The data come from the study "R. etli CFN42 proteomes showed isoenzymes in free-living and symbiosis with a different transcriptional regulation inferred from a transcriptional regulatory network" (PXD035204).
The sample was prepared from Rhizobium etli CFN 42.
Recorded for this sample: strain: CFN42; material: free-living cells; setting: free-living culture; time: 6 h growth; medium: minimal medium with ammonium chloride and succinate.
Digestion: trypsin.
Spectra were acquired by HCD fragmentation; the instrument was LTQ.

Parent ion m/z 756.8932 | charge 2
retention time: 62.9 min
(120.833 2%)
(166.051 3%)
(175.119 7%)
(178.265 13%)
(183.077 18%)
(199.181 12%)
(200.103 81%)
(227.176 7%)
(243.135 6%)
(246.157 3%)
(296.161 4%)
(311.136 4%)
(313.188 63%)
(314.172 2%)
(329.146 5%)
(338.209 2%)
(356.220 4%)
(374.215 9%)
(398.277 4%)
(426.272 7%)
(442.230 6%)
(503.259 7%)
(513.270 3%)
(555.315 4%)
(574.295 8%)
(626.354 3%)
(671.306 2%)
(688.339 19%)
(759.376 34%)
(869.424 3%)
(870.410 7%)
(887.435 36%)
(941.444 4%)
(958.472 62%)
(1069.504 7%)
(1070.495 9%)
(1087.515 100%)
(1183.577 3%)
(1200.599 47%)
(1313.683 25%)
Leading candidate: AQLIEAQANAEQAR
Chance of being right: 99%
Other contenders: none
PTMs: none
Monoisotopic mass: 1511.7692 Da
Precursor error: +1.7 ppm
Bond coverage: 12 of 13
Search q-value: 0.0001
Protein's organism: Rhizobium etli
What each peak is:
- 175.119: y1
- 183.077: b2-NH3
- 199.181: int LI-CO
- 200.103: b2
- 227.176: int LI
- 243.135: int IE
- 246.157: y2
- 296.161: b3-NH3
- 311.136: int EAQ-H2O
- 313.188: b3
- 314.172: int IEA
- 329.146: int EAQ
- 338.209: int LIE-H2O
- 356.220: int LIE
- 374.215: y3
- 398.277: a4
- 426.272: b4
- 442.230: int IEAQ
- 503.259: y4
- 555.315: b5
- 574.295: y5
- 626.354: b6
- 671.306: y6-NH3
- 688.339: y6
- 759.376: y7
- 869.424: y8-H2O
- 870.410: y8-NH3
- 887.435: y8
- 941.444: y9-NH3
- 958.472: y9
- 1069.504: y10-H2O
- 1070.495: y10-NH3
- 1087.515: y10
- 1183.577: y11-NH3
- 1200.599: y11
- 1313.683: y12